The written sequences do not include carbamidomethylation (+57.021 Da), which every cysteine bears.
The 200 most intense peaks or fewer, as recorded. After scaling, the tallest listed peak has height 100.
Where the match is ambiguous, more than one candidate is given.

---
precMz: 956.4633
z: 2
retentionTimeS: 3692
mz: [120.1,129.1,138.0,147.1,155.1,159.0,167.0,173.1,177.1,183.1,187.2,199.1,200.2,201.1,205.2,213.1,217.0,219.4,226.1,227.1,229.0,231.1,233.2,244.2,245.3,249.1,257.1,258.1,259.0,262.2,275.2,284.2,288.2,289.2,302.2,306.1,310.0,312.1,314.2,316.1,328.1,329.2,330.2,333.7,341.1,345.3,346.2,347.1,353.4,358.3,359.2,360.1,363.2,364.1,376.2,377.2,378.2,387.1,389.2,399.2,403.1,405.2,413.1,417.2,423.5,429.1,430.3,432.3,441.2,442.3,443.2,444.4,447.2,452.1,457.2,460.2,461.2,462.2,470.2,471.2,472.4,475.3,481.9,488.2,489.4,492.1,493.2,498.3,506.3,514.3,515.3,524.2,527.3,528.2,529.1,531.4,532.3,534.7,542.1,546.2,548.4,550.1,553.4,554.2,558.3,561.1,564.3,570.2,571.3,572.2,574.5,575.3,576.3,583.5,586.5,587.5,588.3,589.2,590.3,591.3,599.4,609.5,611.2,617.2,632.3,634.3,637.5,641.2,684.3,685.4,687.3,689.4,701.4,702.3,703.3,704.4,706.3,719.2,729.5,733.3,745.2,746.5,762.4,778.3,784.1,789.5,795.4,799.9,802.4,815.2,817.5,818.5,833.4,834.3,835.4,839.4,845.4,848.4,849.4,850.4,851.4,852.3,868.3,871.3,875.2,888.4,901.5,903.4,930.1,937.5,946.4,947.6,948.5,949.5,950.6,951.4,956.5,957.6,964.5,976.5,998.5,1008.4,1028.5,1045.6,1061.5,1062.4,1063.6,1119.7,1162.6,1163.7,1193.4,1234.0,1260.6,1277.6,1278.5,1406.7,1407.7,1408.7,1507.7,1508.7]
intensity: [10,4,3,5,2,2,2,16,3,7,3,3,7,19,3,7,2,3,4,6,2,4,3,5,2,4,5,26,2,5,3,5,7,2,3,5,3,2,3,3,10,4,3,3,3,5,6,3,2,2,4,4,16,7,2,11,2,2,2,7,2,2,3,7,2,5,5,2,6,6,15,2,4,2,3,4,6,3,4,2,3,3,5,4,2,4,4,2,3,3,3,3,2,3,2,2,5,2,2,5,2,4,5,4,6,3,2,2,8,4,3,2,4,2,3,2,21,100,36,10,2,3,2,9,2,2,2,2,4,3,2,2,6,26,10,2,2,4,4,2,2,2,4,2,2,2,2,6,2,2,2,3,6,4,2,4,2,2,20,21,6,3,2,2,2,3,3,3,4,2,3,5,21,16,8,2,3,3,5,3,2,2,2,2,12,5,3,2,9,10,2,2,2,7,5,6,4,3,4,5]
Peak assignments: y(1) at 147.1; y(3) at 363.2; y(4) at 492.1; y(5) at 589.2; y(6) at 702.3; y(7) at 849.4; y(8) at 948.5; y(9) at 1061.5; y(10) at 1162.6; y(11) at 1277.6; y(12) at 1406.7; y(13) at 1507.7; b(2) at 201.1; b(3) at 258.1; b(4) at 405.2; b(5) at 506.3; y(6)-H2O at 684.3; y(11)-NH3 at 1260.6; b(4)-H2O at 387.1; b(5)-H2O at 488.2; b(6)-H2O at 617.2; b(8)-H2O at 833.4; b(9)-H2O at 946.4; a(2) at 173.1; a(4) at 377.2; imm. F at 120.1; y(5) M+1 at 590.3; y(6) M+1 at 703.3; y(9) M+1 at 1062.4; y(11) M+1 at 1278.5; y(12) M+1 at 1407.7
Proposed sequence: AQ(deam)GFTEDTIVFLPQ(deam)TDK [probable]
Mods: deamidation on Q2 and deamidation on Q14 | Calculated monoisotopic mass: 1910.9149 Da | Explained intensity: 39% | Protein match: Prostaglandin-H2 D-isomerase (PTGDS, P41222) | Protein positions: 169-185

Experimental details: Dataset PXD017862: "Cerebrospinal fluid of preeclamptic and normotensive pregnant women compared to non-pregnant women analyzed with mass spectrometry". The sample under study is from Homo sapiens. The study asks whether pregnancy-related proteins in cerebrospinal fluid are associated with preeclampsia. CSF collected at spinal anesthesia from preeclamptic women, normotensive pregnant women and non-pregnant women was compared by label-free proteomics. Sample conditions: material: cerebrospinal fluid. The sample was digested using trypsin. Instrument: Orbitrap Fusion Lumos; fragmentation: HCD. MS2 resolution: low (0.5 m/z tolerance).